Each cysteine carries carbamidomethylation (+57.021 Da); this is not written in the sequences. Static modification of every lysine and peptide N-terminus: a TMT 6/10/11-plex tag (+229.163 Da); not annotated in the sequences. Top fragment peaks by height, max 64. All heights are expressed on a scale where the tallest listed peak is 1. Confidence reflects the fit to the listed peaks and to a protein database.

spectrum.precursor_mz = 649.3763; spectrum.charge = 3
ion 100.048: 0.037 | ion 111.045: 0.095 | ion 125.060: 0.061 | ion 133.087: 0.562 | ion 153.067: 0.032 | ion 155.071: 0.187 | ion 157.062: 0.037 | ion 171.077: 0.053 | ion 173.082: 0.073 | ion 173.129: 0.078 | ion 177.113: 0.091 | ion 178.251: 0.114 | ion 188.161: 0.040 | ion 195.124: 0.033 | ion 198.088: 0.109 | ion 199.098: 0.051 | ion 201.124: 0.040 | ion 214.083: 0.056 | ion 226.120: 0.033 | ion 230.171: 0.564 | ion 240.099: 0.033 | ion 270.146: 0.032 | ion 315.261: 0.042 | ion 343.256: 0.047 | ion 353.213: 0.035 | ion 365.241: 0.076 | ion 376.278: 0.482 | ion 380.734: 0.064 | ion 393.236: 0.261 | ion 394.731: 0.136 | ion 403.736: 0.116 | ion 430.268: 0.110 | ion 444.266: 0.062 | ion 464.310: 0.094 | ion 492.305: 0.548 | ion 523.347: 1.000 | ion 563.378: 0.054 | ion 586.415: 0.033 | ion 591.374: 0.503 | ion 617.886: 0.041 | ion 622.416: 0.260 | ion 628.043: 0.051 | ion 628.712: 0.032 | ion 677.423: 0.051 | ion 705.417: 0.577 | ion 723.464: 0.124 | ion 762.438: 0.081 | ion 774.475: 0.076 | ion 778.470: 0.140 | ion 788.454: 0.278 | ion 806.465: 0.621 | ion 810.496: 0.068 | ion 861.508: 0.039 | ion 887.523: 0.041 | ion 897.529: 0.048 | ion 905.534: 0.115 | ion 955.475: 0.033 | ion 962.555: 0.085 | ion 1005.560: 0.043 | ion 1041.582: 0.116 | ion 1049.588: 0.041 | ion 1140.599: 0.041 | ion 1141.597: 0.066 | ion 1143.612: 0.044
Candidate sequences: {"YVVNTVGSSSTVFK": 0.99}
Molecular formula: C83[13C]8H146N18[15N]2O26
Calculated mass: 1945.0926 Da
Matched intensity: 68%
Backbone bonds with an ion: 13 of 13
Source protein: Uncharacterized protein (Dhaf_1093, B8FZS9)
Protein positions: 169-182
Taxon: Desulfitobacterium hafniense
Order taken from the database: none
Identified fragments: 173.129 is int. TV-CO; 201.124 is int. TV; 230.171 is intact tag; 365.241 is a1; 376.278 is y1; 393.236 is b1; 464.310 is a2; 492.305 is b2; 523.347 is y2; 563.378 is a3; 591.374 is b3; 622.416 is y3; 677.423 is a4; 705.417 is b4; 723.464 is y4; 778.470 is a5; 788.454 is b5-H2O; 806.465 is b5; 810.496 is y5; 887.523 is b6-H2O; 897.529 is y6; 905.534 is b6; 962.555 is b7; 1041.582 is y8; 1049.588 is b8

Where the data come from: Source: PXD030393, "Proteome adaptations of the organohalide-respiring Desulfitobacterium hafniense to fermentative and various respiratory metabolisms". The sample under study is from Desulfitobacterium hafniense DCB-2. Recorded for this sample: strain: DCB-2; material: cells; extract: OFF-Gel peptide fraction; fraction: 12. Protease used: trypsin. For these measurements the instrument was Orbitrap Fusion Lumos and fragmentation was done by HCD.